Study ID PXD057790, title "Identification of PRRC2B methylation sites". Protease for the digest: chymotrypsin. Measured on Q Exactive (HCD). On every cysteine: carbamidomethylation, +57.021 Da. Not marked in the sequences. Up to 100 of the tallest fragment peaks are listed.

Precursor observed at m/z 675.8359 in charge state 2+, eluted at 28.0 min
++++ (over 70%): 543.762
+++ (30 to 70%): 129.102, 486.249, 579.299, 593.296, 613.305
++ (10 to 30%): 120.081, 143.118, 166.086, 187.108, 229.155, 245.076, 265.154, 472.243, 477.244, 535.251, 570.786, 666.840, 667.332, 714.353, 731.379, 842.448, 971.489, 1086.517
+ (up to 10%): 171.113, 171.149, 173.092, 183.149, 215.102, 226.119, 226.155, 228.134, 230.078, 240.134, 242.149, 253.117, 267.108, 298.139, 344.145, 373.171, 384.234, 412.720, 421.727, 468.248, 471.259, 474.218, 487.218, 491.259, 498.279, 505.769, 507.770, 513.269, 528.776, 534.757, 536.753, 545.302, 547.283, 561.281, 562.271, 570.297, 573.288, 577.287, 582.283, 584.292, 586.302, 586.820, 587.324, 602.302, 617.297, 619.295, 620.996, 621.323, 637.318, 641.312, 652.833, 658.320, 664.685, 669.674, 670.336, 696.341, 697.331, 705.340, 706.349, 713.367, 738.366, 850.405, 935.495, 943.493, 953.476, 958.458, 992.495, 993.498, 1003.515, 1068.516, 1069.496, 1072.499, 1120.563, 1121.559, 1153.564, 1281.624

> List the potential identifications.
{"INRNDTKEDVF": "99%"}

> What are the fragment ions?
543.762: b9(2+); 593.296: b10(2+); 613.305: b5; 486.249: b8(2+); 714.353: b6; 842.448: b7; 477.244: b8-H2O(2+); 166.086: y1; 1086.517: b9; 971.489: b8; 187.108: internal DV-CO; 120.081: imm(F); 472.243: internal KEDV; 535.251: b9-NH3(2+); 265.154: y2; 245.076: internal ED; 215.102: internal DV; 534.757: b9-H2O(2+); 584.292: b10-H2O(2+); 421.727: b7(2+); 474.218: internal DTKE; 738.366: y6; 384.234: b3; 696.341: b6-H2O; 344.145: internal EDV; 1068.516: b9-H2O; 637.318: y5; 228.134: b2; 619.295: y10(2+); 953.476: b8-H2O; 562.271: y9(2+); 498.279: b4; 412.720: b7-H2O(2+); 697.331: b6-NH3; 1069.496: b9-NH3; 943.493: a8; 230.078: internal ND; 373.171: internal KED

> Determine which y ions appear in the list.
y1, y2, y5, y6, y9 and y10.

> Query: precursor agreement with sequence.
theoretical_mz=675.8360; error=-0.2 ppm.

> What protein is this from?
Y-box-binding protein 1 (YBX1, P67809), residues 75 to 85; it is shared, with other genes numbering 2.

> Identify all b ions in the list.
b2, b3, b4, b5, b6, b7, b8, b9 and b10.